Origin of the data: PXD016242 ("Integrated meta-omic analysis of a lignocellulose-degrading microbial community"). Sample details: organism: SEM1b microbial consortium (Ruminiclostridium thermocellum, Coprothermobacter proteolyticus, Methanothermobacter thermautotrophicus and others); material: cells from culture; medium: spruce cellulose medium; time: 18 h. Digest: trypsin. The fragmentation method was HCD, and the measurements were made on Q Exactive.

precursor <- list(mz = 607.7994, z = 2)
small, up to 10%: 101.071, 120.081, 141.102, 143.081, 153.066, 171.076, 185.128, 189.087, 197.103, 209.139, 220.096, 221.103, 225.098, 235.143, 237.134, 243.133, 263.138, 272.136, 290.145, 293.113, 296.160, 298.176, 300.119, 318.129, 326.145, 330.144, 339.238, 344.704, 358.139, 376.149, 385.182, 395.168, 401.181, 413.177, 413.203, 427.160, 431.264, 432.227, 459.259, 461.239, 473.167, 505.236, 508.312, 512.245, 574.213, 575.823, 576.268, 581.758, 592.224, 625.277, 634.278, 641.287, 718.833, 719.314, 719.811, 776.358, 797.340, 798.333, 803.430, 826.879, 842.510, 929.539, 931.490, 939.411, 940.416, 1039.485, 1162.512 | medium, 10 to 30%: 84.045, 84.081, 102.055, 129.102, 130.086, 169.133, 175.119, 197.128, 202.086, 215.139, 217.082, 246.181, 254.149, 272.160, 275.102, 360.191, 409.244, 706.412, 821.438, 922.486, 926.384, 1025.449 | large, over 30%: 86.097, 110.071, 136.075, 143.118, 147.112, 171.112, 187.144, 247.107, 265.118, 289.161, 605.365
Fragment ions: y1 +K 147.112, y2 +V 246.181, y3 +Y 409.244, y4 +V 508.312, y5 +P 605.365, y6 +T 706.412, y7 +D 821.438, y8 +T 922.486, b2 +EY 293.113, y1-H2O 129.102, y1-NH3 130.086, y6-H2O++ 344.704, y7-H2O 803.430, b2-H2O 275.102, b3-H2O 376.149, b5-H2O 592.224, a1 102.055, a2 265.118, internal-TPV 298.176, internal-TDT-H2O 300.119, internal-TDT 318.129, internal-PVY 360.191, internal-DTPV 413.203, internal-PVYV 459.259, internal-TPVY 461.239, immonium E-H2O 84.045, immonium K-NH3 84.081, immonium Y 136.075
Proposed sequence: EYTDTPVYVK (confidence 0.99)
Elemental formula: C56H83N11O19; Calculated monoisotopic mass: 1213.5867 Da; Precursor mass error: -2.0 ppm; Backbone bonds with an ion: 8 of 9; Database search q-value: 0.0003; Measured neutral mass: 1213.584 Da; Residues the ladder does not order: E1-Y2